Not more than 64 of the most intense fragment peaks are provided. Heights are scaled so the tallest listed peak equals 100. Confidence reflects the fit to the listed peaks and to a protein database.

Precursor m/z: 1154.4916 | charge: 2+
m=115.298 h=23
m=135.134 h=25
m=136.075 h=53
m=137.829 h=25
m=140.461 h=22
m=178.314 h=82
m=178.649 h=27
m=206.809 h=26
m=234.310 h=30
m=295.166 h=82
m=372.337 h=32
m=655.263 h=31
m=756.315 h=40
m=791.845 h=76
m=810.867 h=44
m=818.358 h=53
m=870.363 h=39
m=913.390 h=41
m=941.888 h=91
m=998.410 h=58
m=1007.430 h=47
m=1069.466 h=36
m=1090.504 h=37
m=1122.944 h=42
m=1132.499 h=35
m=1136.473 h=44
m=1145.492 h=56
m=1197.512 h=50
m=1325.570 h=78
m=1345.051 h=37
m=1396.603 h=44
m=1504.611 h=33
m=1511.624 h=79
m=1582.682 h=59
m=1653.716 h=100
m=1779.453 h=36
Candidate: ATSADDATHGAAQQADAAGDGMYL
Conf.: 99%
Competing matches: none found
Modifications: none
Monoisotopic mass: 2306.9710 Da
Error: -1.0 ppm
Matched intensity: 65%
Cleavages seen: 12 of 23
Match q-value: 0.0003
Source protein: Uncharacterized protein (FGENESH: predicted gene_11.204, A0A0K3CMB8)
Position in protein: 145-168
Species: Rhodotorula toruloides
Stretches of unproven order: A1-H9, G10-A11, G19-D20, Y23-L24
Explained peaks: {"imm Y": 136.075, "y2": 295.166, "y6": 655.263, "b16²⁺": 756.315, "b17²⁺": 791.845, "b18-H2O²⁺": 818.358, "b9": 870.363, "b20²⁺": 913.390, "b21²⁺": 941.888, "b11": 998.410, "b22²⁺": 1007.430, "b12": 1069.466, "precursor-H2O²⁺": 1145.492, "b13": 1197.512, "b14": 1325.570, "b15": 1396.603, "b16": 1511.624, "b17": 1582.682, "b18": 1653.716}

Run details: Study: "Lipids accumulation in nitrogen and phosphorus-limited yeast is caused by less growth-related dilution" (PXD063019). Organisms in this study: Yarrowia lipolytica and Rhodotorula toruloides. Recorded for this sample: strain: IFO0880; material: cells; method: label-free data-dependent acquisition, Orbitrap Fusion Lumos. Protein digestion was performed with trypsin. Fragmentation type: HCD.